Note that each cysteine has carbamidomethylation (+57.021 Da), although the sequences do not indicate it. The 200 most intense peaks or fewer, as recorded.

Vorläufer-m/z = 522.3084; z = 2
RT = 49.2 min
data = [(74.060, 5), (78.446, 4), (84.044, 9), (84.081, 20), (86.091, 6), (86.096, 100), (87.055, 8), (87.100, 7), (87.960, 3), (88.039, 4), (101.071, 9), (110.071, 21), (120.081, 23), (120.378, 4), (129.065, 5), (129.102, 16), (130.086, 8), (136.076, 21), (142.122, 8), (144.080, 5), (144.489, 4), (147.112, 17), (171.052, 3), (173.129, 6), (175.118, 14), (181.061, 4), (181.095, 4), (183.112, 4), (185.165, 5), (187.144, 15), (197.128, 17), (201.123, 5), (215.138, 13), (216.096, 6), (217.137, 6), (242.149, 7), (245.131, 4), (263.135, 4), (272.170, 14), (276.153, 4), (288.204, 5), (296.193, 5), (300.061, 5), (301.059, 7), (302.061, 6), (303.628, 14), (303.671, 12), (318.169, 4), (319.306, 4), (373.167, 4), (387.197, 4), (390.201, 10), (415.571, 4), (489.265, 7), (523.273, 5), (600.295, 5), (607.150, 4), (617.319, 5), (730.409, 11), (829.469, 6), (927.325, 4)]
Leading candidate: ITVLQVNEK (99%)
PTMs: none
Chemical formula: C46H82N12O15
Calculated monoisotopic mass: 1042.6023 Da
Mass error: -0.0 ppm
Explained intensity: 57%
Cleavages seen: 7 of 8
Protein match: Centrosomal protein of 290 kDa (CEP290, O15078)
Location: 886-894
Organism: Homo sapiens
Neutral mass: 1042.602 Da
Order not shown by the fragments: I1-T2
Fragment assignments:
86.096	immonium L/I
84.081	immonium K-17
197.128	b(2)-18
147.112	y(1)
129.102	y(1)-18
187.144	a(2)
215.138	b(2)
730.409	y(6)
390.201	y(3)
84.044	immonium E-18
101.071	immonium Q
130.086	y(1)-17
87.055	immonium N
242.149	internal-LQ
87.100	immonium L/I iso1
489.265	y(4)
173.129	internal-TV-28
829.469	y(7)
74.060	immonium T
600.295	y(5)-17
296.193	b(3)-18
201.123	internal-TV
617.319	y(5)
276.153	y(2)
373.167	y(3)-17
183.112	internal-TV-18

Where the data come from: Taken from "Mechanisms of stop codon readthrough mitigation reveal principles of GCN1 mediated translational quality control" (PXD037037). The study's record names Caenorhabditis elegans and Homo sapiens. Proteolysis was carried out with trypsin. The measurements used Q Exactive HF as the mass spectrometer and HCD for fragmentation.